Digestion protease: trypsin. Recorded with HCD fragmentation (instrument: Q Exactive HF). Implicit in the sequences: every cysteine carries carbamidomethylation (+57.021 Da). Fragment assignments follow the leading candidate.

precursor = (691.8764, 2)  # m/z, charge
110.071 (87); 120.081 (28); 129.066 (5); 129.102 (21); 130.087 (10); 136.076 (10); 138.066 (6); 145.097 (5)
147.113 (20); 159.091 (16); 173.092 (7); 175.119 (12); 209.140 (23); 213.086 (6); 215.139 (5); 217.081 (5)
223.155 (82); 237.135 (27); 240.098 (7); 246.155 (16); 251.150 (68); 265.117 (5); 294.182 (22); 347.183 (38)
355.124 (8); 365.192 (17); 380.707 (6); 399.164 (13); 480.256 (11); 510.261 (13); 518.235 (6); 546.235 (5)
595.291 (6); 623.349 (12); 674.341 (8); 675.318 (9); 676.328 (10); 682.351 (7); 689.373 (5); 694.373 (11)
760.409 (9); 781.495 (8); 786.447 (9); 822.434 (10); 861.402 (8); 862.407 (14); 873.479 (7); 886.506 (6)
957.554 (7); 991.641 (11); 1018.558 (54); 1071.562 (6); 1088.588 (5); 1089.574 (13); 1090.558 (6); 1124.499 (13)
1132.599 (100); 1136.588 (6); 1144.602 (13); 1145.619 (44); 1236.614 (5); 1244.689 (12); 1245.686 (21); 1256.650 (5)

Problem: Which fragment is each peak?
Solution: {"110.07": "imm H", "120.08": "imm F", "129.10": "y1-H2O", "130.09": "y1-NH3", "147.11": "y1", "217.08": "internal SE", "223.16": "a2", "251.15": "b2", "294.18": "y2", "347.18": "b3-H2O", "365.19": "b3", "380.71": "b7²⁺", "510.26": "y4", "623.35": "y5", "689.37": "b6", "694.37": "y6", "760.41": "b7", "822.43": "y7", "1018.56": "y9", "1071.56": "b10-H2O", "1089.57": "b10", "1132.60": "y10", "1245.69": "y11"}

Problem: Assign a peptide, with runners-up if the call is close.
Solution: HINPVQALSEFK (99%)

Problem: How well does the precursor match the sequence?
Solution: The theoretical value, m/z 691.8750, yields a relative error of +2.1 ppm.

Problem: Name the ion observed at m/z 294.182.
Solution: The signal at m/z 294.182 is annotated y2: the last 2 residues (FK), charge 1+.